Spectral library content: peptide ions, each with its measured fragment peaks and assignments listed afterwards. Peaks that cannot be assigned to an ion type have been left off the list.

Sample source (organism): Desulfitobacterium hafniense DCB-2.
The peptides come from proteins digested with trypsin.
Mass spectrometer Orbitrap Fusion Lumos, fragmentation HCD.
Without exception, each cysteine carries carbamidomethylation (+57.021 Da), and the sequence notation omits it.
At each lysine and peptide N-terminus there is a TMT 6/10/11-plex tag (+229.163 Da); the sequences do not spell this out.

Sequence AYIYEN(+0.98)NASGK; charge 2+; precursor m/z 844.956
230.172, int 1000 = cleaved tag / 464.275, int 602 = b2 / 301.210, int 500 = b1 / 520.334, int 207 = y3 / 273.215, int 196 = a1 / 705.416, int 174 = y5 /
577.359, int 167 = b3 / 985.498, int 161 = b6 isotope / 436.280, int 158 = a2 / 433.301, int 154 = y2 / 591.372, int 147 = y4 / 820.444, int 137 = y6 /
984.497, int 132 = b6 / 376.279, int 131 = y1 / 549.364, int 111 = a3 / 136.077, int 95 = imm Y / 740.426, int 91 = b4 / 1112.551, int 90 = y8 /
949.489, int 71 = y7 / 1098.540, int 63 = b7
Certainty: confident

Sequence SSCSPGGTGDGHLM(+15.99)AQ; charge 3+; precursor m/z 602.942
651.302, int 1000 = b4 / 564.270, int 682 = b3 / 623.307, int 624 = a4 / 536.275, int 384 = a3 / 404.238, int 286 = b2 / 633.291, int 280 = b4-H2O /
147.078, int 236 = y1 / 110.072, int 229 = imm H / 317.205, int 195 = b1 / 218.115, int 164 = y2 / 230.172, int 152 = cleaved tag / 155.083, int 139 = internal PG /
212.105, int 135 = internal PGG / 805.377, int 108 = b6 / 862.400, int 108 = b7 / 844.369, int 97 = y8 / 1192.520, int 92 = b11 / 376.243, int 81 = a2 /
780.370, int 79 = y8-CH4SO / 665.295, int 77 = b12++ / 308.175, int 73 = internal GHL / 367.139, int 71 = internal GDGH / 1060.463, int 69 = y11 isotope / 546.260, int 66 = b3-H2O /
167.094, int 65 = internal GH-CO / 996.461, int 65 = y11-CH4SO isotope / 995.461, int 61 = y11-CH4SO / 1092.514, int 59 = y12-CH4SO / 195.090, int 57 = internal GH / 289.210, int 55 = a1 /
1059.458, int 53 = y11 / 834.405, int 52 = a7 / 608.320, int 48 = y6-CH4SO / 201.089, int 47 = y2-NH3
Certainty: confident

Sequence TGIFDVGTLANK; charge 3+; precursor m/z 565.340
763.424, int 1000 = b5 / 561.360, int 599 = y3 / 490.323, int 487 = y2 / 501.328, int 354 = b3 / 230.172, int 262 = cleaved tag / 376.279, int 237 = y1 /
1002.553, int 198 = b8-H2O / 919.516, int 193 = b7 / 120.082, int 162 = imm F / 263.105, int 123 = internal FD / 674.445, int 120 = y4 / 648.397, int 118 = b4 /
862.494, int 115 = b6 / 388.243, int 95 = b2 / 473.333, int 88 = a3 / 1020.564, int 85 = b8 / 544.331, int 70 = y3-NH3 / 473.296, int 69 = y2-NH3 /
832.514, int 58 = y6 / 187.146, int 58 = internal TL-CO / 992.568, int 45 = a8 / 331.221, int 42 = b1 / 814.504, int 36 = y6-H2O / 834.500, int 32 = a6 /
157.135, int 29 = internal LA-CO / 159.078, int 29 = internal GT / 775.493, int 29 = y5 / 620.402, int 24 = a4 / 187.109, int 21 = internal DV-CO / 215.141, int 19 = internal TL /
141.067, int 15 = internal GT-H2O / 215.104, int 14 = internal DV / 185.130, int 14 = internal LA / 657.418, int 14 = y4-NH3 / 543.350, int 13 = y3-H2O / 197.130, int 11 = internal TL-H2O
Certainty: confident